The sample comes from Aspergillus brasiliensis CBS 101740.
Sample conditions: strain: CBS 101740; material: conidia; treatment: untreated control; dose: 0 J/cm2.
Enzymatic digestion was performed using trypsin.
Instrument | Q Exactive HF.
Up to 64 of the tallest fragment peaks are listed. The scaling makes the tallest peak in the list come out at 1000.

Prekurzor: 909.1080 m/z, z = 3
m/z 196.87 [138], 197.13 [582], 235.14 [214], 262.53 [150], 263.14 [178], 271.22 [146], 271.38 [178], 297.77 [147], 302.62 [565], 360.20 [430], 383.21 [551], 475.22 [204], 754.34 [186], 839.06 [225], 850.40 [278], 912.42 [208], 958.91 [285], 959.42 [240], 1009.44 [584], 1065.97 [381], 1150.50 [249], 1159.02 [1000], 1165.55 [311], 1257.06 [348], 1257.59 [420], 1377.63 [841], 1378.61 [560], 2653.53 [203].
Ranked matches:
#1 IVPVWLTGESEHPDDTVFLDDQGR, probability 0.90
Molecular formula: C121H181N31O41
Calculated mass: 2724.3031 Da
Backbone bonds with an ion: 10 of 23
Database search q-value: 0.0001
Observed mass: 2724.302 Da
Ion assignments:
m/z 196.87 [138] = n/a, 197.13 [582] = internal VP, 235.14 [214] = n/a, 262.53 [150] = n/a, 263.14 [178] = n/a, 271.22 [146] = n/a, 271.38 [178] = n/a, 297.77 [147] = n/a, 302.62 [565] = n/a, 360.20 [430] = y3, 383.21 [551] = internal PVW, 475.22 [204] = y4, 754.34 [186] = n/a, 839.06 [225] = n/a, 850.40 [278] = y7, 912.42 [208] = n/a, 958.91 [285] = y17^2, 959.42 [240] = n/a, 1009.44 [584] = y18^2, 1065.97 [381] = y19^2, 1150.50 [249] = y20-NH3^2, 1159.02 [1000] = y20^2, 1165.55 [311] = y10, 1257.06 [348] = y22^2, 1257.59 [420] = n/a, 1377.63 [841] = y12, 1378.61 [560] = n/a, 2653.53 [203] = n/a.